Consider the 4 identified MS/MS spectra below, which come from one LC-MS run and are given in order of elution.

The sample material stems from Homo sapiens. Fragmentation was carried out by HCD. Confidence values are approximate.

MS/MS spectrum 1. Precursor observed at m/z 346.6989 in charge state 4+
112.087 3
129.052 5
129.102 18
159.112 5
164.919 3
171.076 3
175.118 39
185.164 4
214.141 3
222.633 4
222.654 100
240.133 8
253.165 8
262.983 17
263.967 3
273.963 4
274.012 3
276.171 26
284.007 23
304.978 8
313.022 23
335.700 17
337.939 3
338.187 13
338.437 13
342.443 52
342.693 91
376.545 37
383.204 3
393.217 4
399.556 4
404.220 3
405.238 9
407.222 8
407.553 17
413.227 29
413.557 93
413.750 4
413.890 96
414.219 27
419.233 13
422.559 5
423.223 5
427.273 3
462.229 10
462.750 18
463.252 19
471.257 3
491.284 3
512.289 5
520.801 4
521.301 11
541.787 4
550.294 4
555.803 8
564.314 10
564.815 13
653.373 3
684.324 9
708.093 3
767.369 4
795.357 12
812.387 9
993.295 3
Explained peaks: 112.087: imm(R-NH3); 175.118: y_1; 214.141: y_3-NH3(2+); 222.654: y_3(2+); 240.133: b_2-NH3; 276.171: y_6(3+); 335.700: y_5(2+); 342.443: precursor-NH3(4+); 376.545: y_9(3+); 383.204: int(RPE); 405.238: y_6-NH3(2+); 413.750: y_6(2+); 419.233: y_10(3+); 427.273: y_3-NH3; 462.229: b_8-NH3(2+); 462.750: y_7-NH3(2+); 463.252: y_7-NH3(2+) M+1; 512.289: y_8-NH3(2+); 520.801: y_8(2+); 555.803: y_9-NH3(2+); 564.314: y_9(2+); 564.815: y_9(2+) M+1; 653.373: y_5-NH3
Putative IDs:
#1 KQSVDRPELRR (confident)
Error: -5.6 ppm
Source protein: Protein TESPA1 (TESPA1, A2RU30)

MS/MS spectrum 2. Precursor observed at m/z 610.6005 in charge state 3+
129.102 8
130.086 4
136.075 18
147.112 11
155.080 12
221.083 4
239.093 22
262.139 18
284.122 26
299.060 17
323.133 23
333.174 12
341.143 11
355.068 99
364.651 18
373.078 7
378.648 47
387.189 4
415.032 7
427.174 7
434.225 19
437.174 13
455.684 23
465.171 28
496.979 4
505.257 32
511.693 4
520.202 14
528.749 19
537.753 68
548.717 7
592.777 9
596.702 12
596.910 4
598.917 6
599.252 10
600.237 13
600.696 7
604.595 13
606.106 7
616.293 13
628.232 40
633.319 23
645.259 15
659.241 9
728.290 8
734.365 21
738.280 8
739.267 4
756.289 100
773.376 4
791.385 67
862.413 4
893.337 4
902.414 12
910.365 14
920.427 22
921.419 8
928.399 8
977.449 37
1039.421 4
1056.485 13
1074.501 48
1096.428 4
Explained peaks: 129.102: y_1-H2O; 130.086: y_1-NH3; 136.075: imm(Y); 147.112: y_1; 155.080: int(PG); 262.139: y_2; 284.122: int(PGE); 333.174: y_3; 341.143: int(PGEG); 378.648: b_6(2+); 387.189: y_8-H2O(2+); 427.174: b_7(2+); 434.225: y_4; 437.174: a_4; 455.684: b_8(2+); 465.171: b_4; 505.257: y_5; 511.693: b_9-NH3(2+); 520.202: b_9(2+); 528.749: y_11-H2O(2+); 537.753: y_11(2+); 548.717: b_10(2+); 592.777: y_12-H2O(2+); 600.237: a_5; 604.595: precursor-H2O(3+); 616.293: y_6-NH3; 628.232: b_5; 633.319: y_6; 734.365: y_7; 738.280: b_6-H2O; 739.267: b_6-NH3; 756.289: b_6; 773.376: y_8-H2O; 791.385: y_8; 893.337: b_8-NH3; 902.414: y_9-H2O; 910.365: b_8; 920.427: y_9; 977.449: y_10; 1056.485: y_11-H2O; 1074.501: y_11; 1096.428: b_10
Putative IDs:
#1 PDDHYQPGEGTQATADK (confident)
Error: -3.7 ppm
Source protein: Inositol 1,4,5-trisphosphate-gated calcium channel ITPR1 (ITPR1, Q14643)

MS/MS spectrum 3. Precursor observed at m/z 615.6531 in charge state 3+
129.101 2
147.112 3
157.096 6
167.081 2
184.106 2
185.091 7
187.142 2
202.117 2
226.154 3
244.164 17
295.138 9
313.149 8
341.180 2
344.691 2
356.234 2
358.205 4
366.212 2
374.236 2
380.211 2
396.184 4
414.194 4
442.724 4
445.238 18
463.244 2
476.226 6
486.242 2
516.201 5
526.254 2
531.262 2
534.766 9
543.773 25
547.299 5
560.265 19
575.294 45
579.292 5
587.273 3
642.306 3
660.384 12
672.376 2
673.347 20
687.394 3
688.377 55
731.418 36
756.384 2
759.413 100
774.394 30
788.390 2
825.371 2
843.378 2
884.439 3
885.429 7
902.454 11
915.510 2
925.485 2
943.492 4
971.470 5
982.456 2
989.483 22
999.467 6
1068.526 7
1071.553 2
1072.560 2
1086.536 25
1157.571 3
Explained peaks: 129.101: y_1-H2O; 147.112: y_1; 157.096: int(PS-CO); 167.081: int(PS-H2O); 185.091: int(PS); 226.154: y_2-H2O; 244.164: y_2; 295.138: int(PSQ-H2O); 313.149: int(PSQ); 341.180: y_3-NH3; 344.691: b_6(2+); 358.205: y_3; 380.211: b_7(2+); 414.194: int(PSQT); 442.724: y_8-H2O(2+); 445.238: y_4; 463.244: b_9-H2O(2+); 476.226: b_4; 486.242: y_9-H2O(2+); 534.766: y_10-H2O(2+); 543.773: y_10(2+); 547.299: a_5; 560.265: y_5; 575.294: b_5; 579.292: y_11(2+); 642.306: int(PSQTLD); 660.384: a_6; 673.347: y_6; 688.377: b_6; 731.418: a_7; 756.384: y_7-H2O; 759.413: b_7; 774.394: y_7; 884.439: y_8-H2O; 885.429: y_8-NH3; 902.454: y_8; 925.485: b_9-H2O; 943.492: b_9; 971.470: y_9-H2O; 989.483: y_9; 1068.526: y_10-H2O; 1071.553: b_10; 1072.560: b_10 M+1; 1086.536: y_10; 1157.571: y_11
Putative IDs:
#1 RMSTVLAPSQTLDSNPK (confident)
Error: -4.7 ppm
Source protein: Protein TESPA1 (TESPA1, A2RU30)

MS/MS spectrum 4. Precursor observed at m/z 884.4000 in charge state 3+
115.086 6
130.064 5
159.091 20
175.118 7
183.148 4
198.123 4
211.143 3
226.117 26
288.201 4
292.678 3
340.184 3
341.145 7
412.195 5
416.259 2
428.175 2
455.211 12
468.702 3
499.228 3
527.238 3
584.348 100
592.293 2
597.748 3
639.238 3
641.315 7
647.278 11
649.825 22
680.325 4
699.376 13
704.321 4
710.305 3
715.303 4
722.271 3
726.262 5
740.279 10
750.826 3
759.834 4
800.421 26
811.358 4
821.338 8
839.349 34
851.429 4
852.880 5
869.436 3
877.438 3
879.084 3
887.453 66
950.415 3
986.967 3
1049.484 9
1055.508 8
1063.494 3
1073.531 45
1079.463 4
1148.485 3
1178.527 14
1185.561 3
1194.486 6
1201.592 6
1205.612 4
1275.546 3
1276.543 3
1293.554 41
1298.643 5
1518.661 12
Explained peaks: 159.091: imm(W); 175.118: y_1; 183.148: int(LP-CO); 198.123: int(PQ-CO); 211.143: int(LP); 226.117: int(PQ); 288.201: y_2; 292.678: y_5(2+); 340.184: int(PIE); 341.145: int(DPQ); 412.195: int(PQW); 416.259: y_3; 455.211: int(PIED); 499.228: int(PQWS); 584.348: y_5; 592.293: y_10-H2O(2+); 641.315: y_11-NH3(2+); 649.825: y_11(2+); 680.325: int(PIEDPQ); 699.376: y_6; 715.303: int(PQWSTD); 800.421: y_7; 869.436: y_8-H2O; 887.453: y_8; 1073.531: y_9; 1201.592: y_10; 1298.643: y_11
Putative IDs:
#1 (carb)-PC(cam)C(cam)THSLPIEDPQWSTDPAQIR (fairly confident)
Error: -4.6 ppm
Source protein: Protein TESPA1 (TESPA1, A2RU30)